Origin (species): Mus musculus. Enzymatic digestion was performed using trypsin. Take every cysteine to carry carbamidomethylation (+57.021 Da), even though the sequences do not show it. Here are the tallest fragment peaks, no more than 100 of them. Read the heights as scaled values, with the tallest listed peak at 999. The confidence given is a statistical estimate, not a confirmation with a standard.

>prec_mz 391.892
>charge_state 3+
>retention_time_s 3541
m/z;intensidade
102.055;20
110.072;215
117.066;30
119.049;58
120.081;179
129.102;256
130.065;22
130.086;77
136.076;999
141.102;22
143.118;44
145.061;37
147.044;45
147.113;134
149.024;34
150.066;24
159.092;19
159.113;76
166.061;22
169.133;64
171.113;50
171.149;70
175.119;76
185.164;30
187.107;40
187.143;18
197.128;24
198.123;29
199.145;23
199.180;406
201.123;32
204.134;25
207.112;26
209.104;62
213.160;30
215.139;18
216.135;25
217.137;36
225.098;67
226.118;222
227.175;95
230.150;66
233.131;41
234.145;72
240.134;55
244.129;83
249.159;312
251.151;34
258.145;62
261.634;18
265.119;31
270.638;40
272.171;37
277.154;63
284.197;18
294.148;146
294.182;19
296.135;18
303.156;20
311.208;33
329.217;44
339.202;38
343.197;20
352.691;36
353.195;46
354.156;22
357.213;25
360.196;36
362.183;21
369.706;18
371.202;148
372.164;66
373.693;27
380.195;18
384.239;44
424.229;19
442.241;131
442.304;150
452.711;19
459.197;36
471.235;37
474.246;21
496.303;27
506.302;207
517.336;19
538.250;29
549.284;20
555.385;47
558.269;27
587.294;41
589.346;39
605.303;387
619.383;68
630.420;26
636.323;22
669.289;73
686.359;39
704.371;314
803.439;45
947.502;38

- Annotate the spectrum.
  147.113 y1 +K, 234.145 y2 +S, 371.202 y3 +H, 442.241 y4 +A, 605.303 y5 +Y, 303.156 y5^2, 704.371 y6 +V, 352.691 y6^2, 803.439 y7 +V, 947.502 y9 +GS, 474.246 y9^2, 227.175 b2 +LL, 284.197 b3 +G, 129.102 y1-H2O, 130.086 y1-NH3, 216.135 y2-H2O, 353.195 y3-H2O, 424.229 y4-H2O, 587.294 y5-H2O, 294.148 y5-H2O^2, 686.359 y6-H2O, 199.180 a2, 117.066 int(GS-CO), 143.118 int(LG-CO), 145.061 int(GS), 159.113 int(SV-CO), 171.113 int(LG), 171.149 int(VV-CO), 187.107 int(SV), 199.145 int(VV), 209.104 int(AH), 225.098 int(HS), 226.118 int(GSV-H2O), 240.134 int(LGS-H2O), 244.129 int(GSV), 258.145 int(LGS), 296.135 int(AHS), 343.197 int(GSVV), 357.213 int(LGSV), 372.164 int(YAH), 459.197 int(YAHS), 471.235 int(VYAH), 110.072 Imm-H, 136.076 Imm-Y

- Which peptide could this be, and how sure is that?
  LLGSVVYAHSK [near certain, 99%]

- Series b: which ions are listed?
  b2 and b3.

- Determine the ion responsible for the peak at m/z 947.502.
  The m/z 947.502 peak is y9, meaning the last 9 residues (GSVVYAHSK), charge 1+.

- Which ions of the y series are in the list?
  y1, y2, y3, y4, y5, y6, y7 and y9.

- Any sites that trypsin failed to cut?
  It has none.